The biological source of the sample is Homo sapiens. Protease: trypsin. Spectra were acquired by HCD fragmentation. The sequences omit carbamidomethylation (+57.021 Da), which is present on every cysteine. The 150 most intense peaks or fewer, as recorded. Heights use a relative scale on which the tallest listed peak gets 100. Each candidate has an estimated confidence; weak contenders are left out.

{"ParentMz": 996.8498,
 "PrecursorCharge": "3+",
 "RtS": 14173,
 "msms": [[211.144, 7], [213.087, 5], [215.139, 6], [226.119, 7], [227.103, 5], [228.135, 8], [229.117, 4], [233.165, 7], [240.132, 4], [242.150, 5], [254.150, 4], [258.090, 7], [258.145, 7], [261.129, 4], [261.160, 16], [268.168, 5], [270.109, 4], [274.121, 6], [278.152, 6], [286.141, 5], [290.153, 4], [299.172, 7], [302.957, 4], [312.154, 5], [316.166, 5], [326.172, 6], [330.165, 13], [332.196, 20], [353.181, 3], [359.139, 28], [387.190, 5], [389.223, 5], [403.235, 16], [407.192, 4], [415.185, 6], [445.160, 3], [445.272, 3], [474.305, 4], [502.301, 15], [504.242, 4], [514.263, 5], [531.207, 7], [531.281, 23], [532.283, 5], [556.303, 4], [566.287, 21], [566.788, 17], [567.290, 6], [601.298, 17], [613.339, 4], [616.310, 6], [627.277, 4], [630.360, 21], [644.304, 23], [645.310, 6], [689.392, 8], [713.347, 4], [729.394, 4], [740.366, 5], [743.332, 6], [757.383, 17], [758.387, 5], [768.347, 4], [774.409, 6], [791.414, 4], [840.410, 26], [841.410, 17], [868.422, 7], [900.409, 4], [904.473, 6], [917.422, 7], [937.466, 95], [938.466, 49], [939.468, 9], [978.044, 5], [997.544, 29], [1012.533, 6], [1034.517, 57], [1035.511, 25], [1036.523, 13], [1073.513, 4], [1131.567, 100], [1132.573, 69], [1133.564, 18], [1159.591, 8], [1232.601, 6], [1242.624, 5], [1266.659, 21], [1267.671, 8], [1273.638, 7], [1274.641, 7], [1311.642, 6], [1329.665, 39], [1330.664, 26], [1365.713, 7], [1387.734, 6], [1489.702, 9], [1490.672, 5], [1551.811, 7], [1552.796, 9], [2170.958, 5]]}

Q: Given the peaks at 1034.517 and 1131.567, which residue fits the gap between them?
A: Gap 97.050: proline (P), residue mass 97.053.

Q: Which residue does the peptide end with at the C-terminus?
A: Lysine, i.e. K.

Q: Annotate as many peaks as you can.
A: [(531.281, "y5"), (840.410, "y8 +PPD"), (937.466, "y9 +P"), (1034.517, "y10 +P"), (1131.567, "y11 +P"), (566.287, "y11(2+)"), (1232.601, "y12 +T"), (1329.665, "y13 +P"), (1489.702, "y14 +C"), (261.160, "b2 +FL"), (332.196, "b3 +A"), (403.235, "b4 +A"), (502.301, "b5 +V"), (630.360, "b6 +Q"), (1012.533, "b10"), (1273.638, "b12 +FN"), (258.145, "y2-H2O"), (1311.642, "y13-H2O"), (613.339, "b6-NH3"), (233.165, "a2"), (474.305, "a5"), (211.144, "internal LP"), (213.087, "internal PD"), (227.103, "internal PE"), (228.135, "internal VQ"), (242.150, "internal QL"), (258.090, "internal CP"), (270.109, "internal PDG"), (274.121, "internal LC"), (299.172, "internal AVQ"), (326.172, "internal LPD"), (359.139, "internal CPT"), (407.192, "internal PPPD"), (504.242, "internal PPPPD"), (601.298, "internal PPPPPD"), (644.304, "internal PDGFNL"), (532.283, "y5 isotope"), (566.788, "y11(2+) isotope"), (567.290, "y11(2+) 2nd isotope"), (645.310, "internal PDGFNL isotope"), (841.410, "y8 isotope"), (938.466, "y9 isotope"), (939.468, "y9 2nd isotope"), (1132.573, "y11 isotope"), (1274.641, "b12 isotope"), (1330.664, "y13 isotope")]

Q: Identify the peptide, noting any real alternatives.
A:
1) FLAAVQLPDGFNLLCPTPPPPPDTGPEK: 0.99